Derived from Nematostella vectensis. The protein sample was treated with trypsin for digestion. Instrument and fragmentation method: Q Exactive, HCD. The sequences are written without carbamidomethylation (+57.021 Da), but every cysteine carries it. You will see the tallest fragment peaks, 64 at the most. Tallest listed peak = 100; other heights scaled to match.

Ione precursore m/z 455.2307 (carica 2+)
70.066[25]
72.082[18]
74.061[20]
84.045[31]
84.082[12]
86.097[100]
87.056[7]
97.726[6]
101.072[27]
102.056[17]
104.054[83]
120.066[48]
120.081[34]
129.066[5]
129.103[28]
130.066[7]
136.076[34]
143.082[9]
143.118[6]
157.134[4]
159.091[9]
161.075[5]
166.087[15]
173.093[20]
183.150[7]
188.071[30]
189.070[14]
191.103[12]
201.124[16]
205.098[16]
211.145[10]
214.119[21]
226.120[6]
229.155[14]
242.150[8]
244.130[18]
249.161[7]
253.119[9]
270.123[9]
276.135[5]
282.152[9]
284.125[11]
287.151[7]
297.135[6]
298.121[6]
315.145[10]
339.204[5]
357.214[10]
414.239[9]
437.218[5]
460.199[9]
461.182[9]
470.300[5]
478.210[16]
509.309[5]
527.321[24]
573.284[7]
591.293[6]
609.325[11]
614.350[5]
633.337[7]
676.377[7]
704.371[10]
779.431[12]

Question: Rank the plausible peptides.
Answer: QWYIQAT
Confidence: 98%

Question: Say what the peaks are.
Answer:
86.097 → imm(L/I)
120.066 → y1
136.076 → imm(Y)
84.045 → imm(Q-NH3)
101.072 → a1
74.061 → imm(T)
173.093 → y2-H2O
102.056 → y1-H2O
478.210 → b3
191.103 → y2
315.145 → b2
461.182 → b3-NH3
460.199 → b3-H2O
159.091 → imm(W)
414.239 → y4-H2O
573.284 → b4-H2O
287.151 → a2
298.121 → b2-NH3
297.135 → b2-H2O
591.293 → b4